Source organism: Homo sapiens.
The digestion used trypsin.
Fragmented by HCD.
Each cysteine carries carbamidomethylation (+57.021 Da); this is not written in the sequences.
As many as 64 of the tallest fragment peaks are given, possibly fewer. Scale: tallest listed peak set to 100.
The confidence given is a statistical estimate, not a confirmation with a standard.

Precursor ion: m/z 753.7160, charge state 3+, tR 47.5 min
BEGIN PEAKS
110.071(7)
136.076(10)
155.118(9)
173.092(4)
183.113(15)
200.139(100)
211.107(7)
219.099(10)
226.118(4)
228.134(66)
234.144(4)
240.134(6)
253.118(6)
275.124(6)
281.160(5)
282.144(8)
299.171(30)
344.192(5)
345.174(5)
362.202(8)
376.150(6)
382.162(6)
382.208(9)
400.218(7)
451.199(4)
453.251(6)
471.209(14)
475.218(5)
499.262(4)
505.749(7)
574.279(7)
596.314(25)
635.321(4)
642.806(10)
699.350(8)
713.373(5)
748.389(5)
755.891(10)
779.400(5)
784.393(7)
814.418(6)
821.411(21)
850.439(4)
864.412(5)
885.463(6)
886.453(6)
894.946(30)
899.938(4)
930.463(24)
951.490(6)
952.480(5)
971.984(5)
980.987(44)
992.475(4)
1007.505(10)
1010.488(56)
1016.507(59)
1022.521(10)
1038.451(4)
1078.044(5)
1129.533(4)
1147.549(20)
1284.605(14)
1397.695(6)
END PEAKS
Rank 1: NLATAFMIIHHPESTPHQSK
Conf.: high, 99%
Competing matches: -
Elemental formula: C100H155N29O29S
Explained intensity: 79%
Organism: Homo sapiens
Observed mass: 2258.126 Da
Annotation:
immonium H	110.071
y3-NH3 2+	173.092
a2	200.139
b2-NH3	211.107
b2	228.134
y2	234.144
int HH	275.124
b3-H2O	281.160
b3-NH3	282.144
b3	299.171
y3-H2O	344.192
y3-NH3	345.174
y3	362.202
b4-H2O	382.208
b4	400.218
int TAFM	451.199
y4	499.262
y9 2+	505.749
y10 2+	574.279
y5	596.314
y11 2+	642.806
y12 2+	699.350
y13 2+	755.891
y7	784.393
y14 2+	821.411
y15 2+	894.946
y16 2+	930.463
y17-H2O 2+	971.984
y17 2+	980.987
y9-H2O	992.475
y18-H2O 2+	1007.505
y9	1010.488
y18 2+	1016.507
y10-H2O	1129.533
y10	1147.549
y11	1284.605
y12	1397.695